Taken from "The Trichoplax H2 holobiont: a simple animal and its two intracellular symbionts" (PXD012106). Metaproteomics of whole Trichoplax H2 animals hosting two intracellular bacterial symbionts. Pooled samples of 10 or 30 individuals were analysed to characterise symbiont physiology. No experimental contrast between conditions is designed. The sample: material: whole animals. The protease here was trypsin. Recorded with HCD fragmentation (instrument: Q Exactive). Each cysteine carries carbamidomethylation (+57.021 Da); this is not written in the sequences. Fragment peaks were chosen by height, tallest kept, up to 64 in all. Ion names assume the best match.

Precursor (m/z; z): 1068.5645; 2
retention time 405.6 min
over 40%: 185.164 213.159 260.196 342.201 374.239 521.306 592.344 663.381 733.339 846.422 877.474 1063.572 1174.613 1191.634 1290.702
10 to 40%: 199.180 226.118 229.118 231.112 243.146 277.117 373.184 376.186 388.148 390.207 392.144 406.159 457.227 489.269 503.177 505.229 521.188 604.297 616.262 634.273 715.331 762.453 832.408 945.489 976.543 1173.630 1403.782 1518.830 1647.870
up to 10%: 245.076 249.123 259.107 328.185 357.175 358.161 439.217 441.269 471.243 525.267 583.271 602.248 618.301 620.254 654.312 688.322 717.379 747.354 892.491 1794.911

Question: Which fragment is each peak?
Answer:
  260.196 y2
  374.239 y3
  521.306 y4
  592.344 y5
  663.381 y6
  762.453 y7
  877.474 y8
  976.543 y9
  1063.572 y10
  1191.634 y11
  1290.702 y12
  1403.782 y13
  1794.911 y16
  213.159 b2
  342.201 b3
  489.269 b4
  733.339 b6
  846.422 b7
  945.489 b8
  1173.630 y11-H2O
  1174.613 y11-NH3
  715.331 b6-H2O
  185.164 a2
  229.118 int VE
  243.146 int NK
  245.076 int ED
  249.123 int EF-CO
  259.107 int EF-H2O
  277.117 int EF
  328.185 int DLV
  357.175 int DVAA
  358.161 int EDL
  376.186 int VEF
  388.148 int EFE-H2O
  392.144 int FED
  406.159 int EFE
  457.227 int EDLV
  505.229 int VEFE
  521.188 int EFED

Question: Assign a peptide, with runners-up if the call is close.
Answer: IVEFEDLVQSVDVAAFNKL 99%

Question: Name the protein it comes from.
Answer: Translation elongation factor EF1B beta/delta subunit guanine nucleotide exchange domain-containing protein (TRIADDRAFT_38008, B3S2B9, Trichoplax adhaerens), residues 78 to 96.

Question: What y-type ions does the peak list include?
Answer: y2, y3, y4, y5, y6, y7, y8, y9, y10, y11, y12, y13 and y16.

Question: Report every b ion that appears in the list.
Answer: b2, b3, b4, b6, b7 and b8.